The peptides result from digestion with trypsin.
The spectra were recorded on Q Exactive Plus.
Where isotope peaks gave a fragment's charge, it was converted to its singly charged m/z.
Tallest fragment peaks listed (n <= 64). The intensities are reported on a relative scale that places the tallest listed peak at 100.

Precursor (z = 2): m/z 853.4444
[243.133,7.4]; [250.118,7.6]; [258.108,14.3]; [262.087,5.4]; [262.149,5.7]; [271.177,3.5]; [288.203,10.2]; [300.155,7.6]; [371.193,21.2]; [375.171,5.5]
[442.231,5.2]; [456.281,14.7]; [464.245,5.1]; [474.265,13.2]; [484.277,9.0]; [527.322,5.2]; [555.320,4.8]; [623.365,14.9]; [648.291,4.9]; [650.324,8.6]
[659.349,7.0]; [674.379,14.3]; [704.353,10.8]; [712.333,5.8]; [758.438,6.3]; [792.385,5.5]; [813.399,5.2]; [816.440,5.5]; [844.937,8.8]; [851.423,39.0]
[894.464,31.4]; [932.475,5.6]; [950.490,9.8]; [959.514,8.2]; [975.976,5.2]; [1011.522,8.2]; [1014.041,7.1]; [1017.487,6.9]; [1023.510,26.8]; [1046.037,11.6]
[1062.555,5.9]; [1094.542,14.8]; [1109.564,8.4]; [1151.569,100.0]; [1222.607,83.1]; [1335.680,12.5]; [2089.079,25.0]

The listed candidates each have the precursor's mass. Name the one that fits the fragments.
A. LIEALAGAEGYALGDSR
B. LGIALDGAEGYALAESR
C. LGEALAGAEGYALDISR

C

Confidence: 0.99
Annotation:
258.11 → internal-GEA
262.15 → y2
300.16 → b3
371.19 → b4
456.28 → a5
484.28 → b5
527.32 → a6
555.32 → b6
659.35 → y13-H2O²⁺
674.38 → y6
844.94 → precursor-NH3²⁺
851.42 → b10-H2O
894.46 → y8
1023.51 → y9
1094.54 → y10
1151.57 → y11
1222.61 → y12
1335.68 → y13